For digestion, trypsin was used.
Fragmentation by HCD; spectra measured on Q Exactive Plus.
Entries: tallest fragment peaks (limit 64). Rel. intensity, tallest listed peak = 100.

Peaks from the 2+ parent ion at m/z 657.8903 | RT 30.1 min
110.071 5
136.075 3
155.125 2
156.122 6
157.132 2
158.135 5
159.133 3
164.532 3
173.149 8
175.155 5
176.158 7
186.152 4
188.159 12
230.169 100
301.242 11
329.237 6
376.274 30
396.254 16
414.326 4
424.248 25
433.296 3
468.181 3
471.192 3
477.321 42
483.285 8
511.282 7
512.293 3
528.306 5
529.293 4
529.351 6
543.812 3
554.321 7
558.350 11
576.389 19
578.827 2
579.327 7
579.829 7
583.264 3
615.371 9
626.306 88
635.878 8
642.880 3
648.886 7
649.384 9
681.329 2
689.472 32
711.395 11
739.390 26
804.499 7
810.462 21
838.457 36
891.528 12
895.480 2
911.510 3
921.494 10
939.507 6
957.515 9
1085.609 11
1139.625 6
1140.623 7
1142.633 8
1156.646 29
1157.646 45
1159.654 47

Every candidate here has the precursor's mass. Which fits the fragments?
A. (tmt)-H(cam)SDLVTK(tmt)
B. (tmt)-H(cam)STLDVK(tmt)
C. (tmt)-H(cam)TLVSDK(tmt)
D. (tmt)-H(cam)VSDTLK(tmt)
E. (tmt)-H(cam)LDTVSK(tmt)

Chosen: A ((tmt)-H(cam)SDLVTK(tmt)).

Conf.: high, 90%
Marked peaks:
ion	m/z
y1	376.274
y2	477.321
y3	576.389
y4	689.472
y5	804.499
y6	891.528
b1	424.248
b2	511.282
b3	626.306
b4	739.390
b5	838.457
b6	939.507
b6-H2O	921.494
a1	396.254
a2	483.285
a4	711.395
a5	810.462
a6	911.510
prec-H2O²⁺	648.886
Imm-H	110.071
intact tag	230.169
prec-H2O²⁺ 13C	649.384